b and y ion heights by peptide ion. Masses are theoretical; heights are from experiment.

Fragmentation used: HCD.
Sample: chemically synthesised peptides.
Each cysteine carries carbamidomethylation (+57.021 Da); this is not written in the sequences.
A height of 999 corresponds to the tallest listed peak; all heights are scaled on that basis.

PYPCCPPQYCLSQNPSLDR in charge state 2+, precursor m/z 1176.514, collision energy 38
[
175.119 = 422 y1
261.123 = 327 b2
290.146 = 51 y2
403.230 = 61 y3
490.262 = 67 y4
587.315 = 812 y5
678.237 = 65 b5
701.358 = 264 y6
775.290 = 45 b6
789.372 = 150 y13²⁺
829.416 = 166 y7
837.899 = 999 y14²⁺
916.448 = 435 y8
1029.532 = 217 y9
1189.563 = 441 y10
1352.626 = 347 y11
1577.738 = 296 y13
1674.790 = 313 y14
]

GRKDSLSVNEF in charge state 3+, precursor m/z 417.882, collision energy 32
[
166.086 = 999 y1
329.188 = 57 b6²⁺
372.704 = 62 b7²⁺
422.238 = 93 b8²⁺
457.252 = 131 b4
479.259 = 170 b9²⁺
543.781 = 30 b10²⁺
544.284 = 151 b5
657.368 = 129 b6
744.400 = 219 b7
843.468 = 73 b8
957.511 = 57 b9
]

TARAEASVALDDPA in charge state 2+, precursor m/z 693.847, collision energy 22
[
187.108 = 999 y2
302.135 = 165 y3
417.162 = 50 y4
429.227 = 121 b9²⁺
485.769 = 40 b10²⁺
530.246 = 46 y5
600.310 = 38 b6
600.796 = 87 b12²⁺
601.283 = 186 y6
649.323 = 308 b13²⁺
687.342 = 53 b7
786.410 = 202 b8
857.448 = 184 b9
970.532 = 148 b10
1085.559 = 149 b11
1200.585 = 649 b12
]

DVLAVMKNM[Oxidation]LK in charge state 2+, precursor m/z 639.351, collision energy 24
[
147.113 = 112 y1
215.103 = 445 b2
260.197 = 55 y2
328.187 = 509 b3
399.224 = 646 b4
407.232 = 20 y3
440.243 = 88 y7²⁺
475.762 = 410 y8²⁺
498.292 = 263 b5
509.757 = 60 b9²⁺
521.275 = 210 y4
532.304 = 999 y9²⁺
566.299 = 7 b10²⁺
581.838 = 214 y10²⁺
629.333 = 77 b6
649.370 = 245 y5
757.428 = 14 b7
780.411 = 648 y6
871.471 = 21 b8
879.479 = 482 y7
950.516 = 425 y8
1018.506 = 62 b9
1063.600 = 166 y9
1131.590 = 66 b10
]

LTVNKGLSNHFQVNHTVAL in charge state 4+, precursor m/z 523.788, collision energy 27
[
132.102 = 999 y1
203.139 = 349 y2
215.139 = 416 b2
480.265 = 112 b13³⁺
514.780 = 235 y9²⁺
518.279 = 167 b14³⁺
532.796 = 91 b10²⁺
563.966 = 223 b15³⁺
583.309 = 490 y10²⁺
593.648 = 170 y16³⁺
597.648 = 539 b16³⁺
606.330 = 103 b11²⁺
626.671 = 595 y17³⁺
630.671 = 188 b17³⁺
654.350 = 709 b18³⁺
654.357 = 709 y6
660.353 = 887 y18³⁺
670.359 = 322 b12²⁺
683.847 = 117 y12²⁺
719.894 = 206 b13²⁺
768.900 = 198 y14²⁺
776.915 = 136 b14²⁺
845.445 = 121 b15²⁺
881.484 = 107 y8
889.968 = 67 y16²⁺
]

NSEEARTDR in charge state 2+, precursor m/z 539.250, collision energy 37
[
175.119 = 999 y1
202.082 = 200 b2
274.151 = 28 y4²⁺
290.146 = 69 y2
309.670 = 447 y5²⁺
331.125 = 49 b3
374.191 = 215 y6²⁺
391.194 = 179 y3
438.712 = 72 y7²⁺
460.167 = 31 b4
482.228 = 150 y8²⁺
747.374 = 28 y6
788.353 = 22 b7
903.380 = 415 b8
]

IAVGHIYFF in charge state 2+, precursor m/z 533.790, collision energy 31
[
166.086 = 999 y1
185.128 = 476 b2
313.155 = 365 y2
478.277 = 710 b5
591.361 = 468 b6
754.425 = 468 b7
882.451 = 158 y7
953.488 = 168 y8
]

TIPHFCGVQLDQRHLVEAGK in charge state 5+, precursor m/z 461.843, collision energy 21
[
147.113 = 171 y1
215.139 = 999 b2
275.171 = 168 y3
346.533 = 495 y9³⁺
404.214 = 127 y4
456.723 = 214 b8²⁺
465.256 = 456 y12³⁺
503.282 = 135 y5
570.630 = 120 y15³⁺
576.810 = 403 y10²⁺
619.653 = 569 y16³⁺
633.352 = 753 y11²⁺
665.339 = 302 y17³⁺
697.381 = 881 y12²⁺
775.426 = 108 y14²⁺
855.441 = 93 y15²⁺
]

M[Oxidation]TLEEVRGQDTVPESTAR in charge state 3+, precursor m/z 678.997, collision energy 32
[
175.119 = 115 y1
246.156 = 8 y2
249.090 = 288 b2
330.669 = 359 y6²⁺
347.204 = 10 y3
362.174 = 93 b3
380.203 = 14 y7²⁺
434.236 = 200 y4
466.729 = 9 b8²⁺
488.241 = 8 y9²⁺
491.217 = 21 b4
530.758 = 8 b9²⁺
563.278 = 105 y5
588.272 = 34 b10²⁺
620.260 = 19 b5
638.796 = 33 b11²⁺
658.831 = 63 y12²⁺
660.331 = 999 y6
708.365 = 216 y13²⁺
759.400 = 48 y7
772.887 = 179 y14²⁺
837.408 = 561 y15²⁺
860.447 = 117 y8
875.429 = 8 b7
893.950 = 489 y16²⁺
895.417 = 17 b16²⁺
932.451 = 11 b8
944.474 = 154 y17²⁺
975.474 = 38 y9
1160.554 = 34 y11
1175.536 = 14 b10
1276.584 = 23 b11
1375.652 = 17 b12
]

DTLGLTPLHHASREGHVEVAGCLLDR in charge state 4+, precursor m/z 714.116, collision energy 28
[
175.119 = 86 y1
217.082 = 337 b2
258.661 = 4 y4²⁺
290.146 = 14 y2
330.166 = 43 b3
338.676 = 7 y5²⁺
367.187 = 12 y6²⁺
387.187 = 169 b4
402.705 = 8 y7²⁺
403.230 = 27 y3
452.239 = 10 y8²⁺
500.271 = 40 b5
516.314 = 27 y4
566.295 = 9 y10²⁺
574.961 = 5 b16³⁺
601.319 = 26 b6
634.824 = 12 y11²⁺
635.983 = 25 y17³⁺
650.998 = 26 b18³⁺
663.335 = 15 y12²⁺
676.345 = 48 y5
681.669 = 60 y18³⁺
684.020 = 18 b19³⁺
698.372 = 22 b7
700.376 = 6 b13²⁺
707.699 = 12 b20³⁺
719.364 = 21 y19³⁺
733.366 = 139 y6
751.715 = 445 y20³⁺
780.050 = 18 b22³⁺
785.398 = 400 y21³⁺
804.403 = 115 y7
817.745 = 16 b23³⁺
823.092 = 151 y22³⁺
842.099 = 999 y23³⁺
849.423 = 22 y15²⁺
861.937 = 31 b16²⁺
879.794 = 363 y24³⁺
884.942 = 43 y16²⁺
903.472 = 59 y8
911.471 = 12 b17²⁺
953.471 = 68 y17²⁺
975.993 = 14 b18²⁺
1022.000 = 26 y18²⁺
1025.527 = 11 b19²⁺
1032.514 = 45 y9
1127.069 = 33 y20²⁺
1131.583 = 14 y10
]